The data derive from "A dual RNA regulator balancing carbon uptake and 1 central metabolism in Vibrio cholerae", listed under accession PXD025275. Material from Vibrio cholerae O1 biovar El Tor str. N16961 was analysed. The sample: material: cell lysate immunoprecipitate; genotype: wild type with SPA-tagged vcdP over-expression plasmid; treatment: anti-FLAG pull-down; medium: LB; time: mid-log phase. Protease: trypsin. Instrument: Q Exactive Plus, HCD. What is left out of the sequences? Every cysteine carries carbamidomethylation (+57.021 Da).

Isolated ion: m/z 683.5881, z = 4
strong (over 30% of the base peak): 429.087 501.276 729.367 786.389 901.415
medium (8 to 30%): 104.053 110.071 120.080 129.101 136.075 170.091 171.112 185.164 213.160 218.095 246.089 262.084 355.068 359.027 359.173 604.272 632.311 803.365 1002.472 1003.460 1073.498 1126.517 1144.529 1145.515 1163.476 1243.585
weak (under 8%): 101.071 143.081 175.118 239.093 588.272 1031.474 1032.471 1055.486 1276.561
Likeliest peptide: NM[Oxidation]ITGAAQMDGGILVVAATDGPMPQTR
Confidence: low
Could also be: NMITGAAQM[Oxidation]DGGILVVAATDGPMPQTR [low]
The peaks do not settle the modification site.
Species: Vibrio cholerae
Observed mass: 2730.323 Da
What each peak is under the best match:
175.118,y1
501.276,y4
632.311,y5
729.367,y6
786.389,y7
901.415,y8
1073.498,y10
1144.529,y11
262.084,b2
604.272,b6
803.365,b8
1163.476,b12
1276.561,b13
1055.486,y10-18
1126.517,y11-18
143.081,int AA
171.112,int GI
185.164,int LV-28
213.160,int LV
101.071,imm. Q
104.053,imm. M